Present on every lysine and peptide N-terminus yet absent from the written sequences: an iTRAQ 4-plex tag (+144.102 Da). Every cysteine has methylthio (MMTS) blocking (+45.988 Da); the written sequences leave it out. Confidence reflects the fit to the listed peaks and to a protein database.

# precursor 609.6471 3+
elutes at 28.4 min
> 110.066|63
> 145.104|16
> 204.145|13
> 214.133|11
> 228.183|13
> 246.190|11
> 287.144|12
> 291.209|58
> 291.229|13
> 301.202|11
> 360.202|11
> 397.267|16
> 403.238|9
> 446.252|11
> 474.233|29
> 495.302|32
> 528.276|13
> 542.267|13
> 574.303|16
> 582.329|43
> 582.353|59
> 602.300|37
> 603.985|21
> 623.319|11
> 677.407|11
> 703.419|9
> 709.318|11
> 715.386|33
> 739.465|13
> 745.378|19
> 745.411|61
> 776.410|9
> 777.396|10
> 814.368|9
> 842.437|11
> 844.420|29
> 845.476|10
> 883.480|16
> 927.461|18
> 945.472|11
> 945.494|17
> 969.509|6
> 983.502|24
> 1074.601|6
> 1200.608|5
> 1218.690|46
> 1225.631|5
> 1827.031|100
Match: SQNQLETHYSGFK (0.99)
Calculated monoisotopic mass: 1825.9202 Da; Intensity explained: 33%; Bond coverage: 8 of 12; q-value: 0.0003; Neutral mass: 1825.919 Da
Ion assignments:
  204.15 a1
  360.20 b2
  446.25 a3
  495.30 y3
  574.30 a4
  582.33 y4
  602.30 b4
  715.39 b5
  745.41 y5
  844.42 b6
  927.46 b7-H2O
  945.47 b7
  983.50 y7
  1225.63 y9

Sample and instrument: The material is from Arabidopsis thaliana. Root membrane proteins were digested with trypsin, labelled with iTRAQ 4-plex and fractionated by SCX. LC-MS/MS ran on a Waters Q-TOF Premier (replicate 1) or an AB SCIEX TripleTOF 5600 (replicates 2 and 3). Sample conditions: material: root; fraction: SCX fraction 48. Protease: trypsin. For these measurements the instrument was TripleTOF 5600.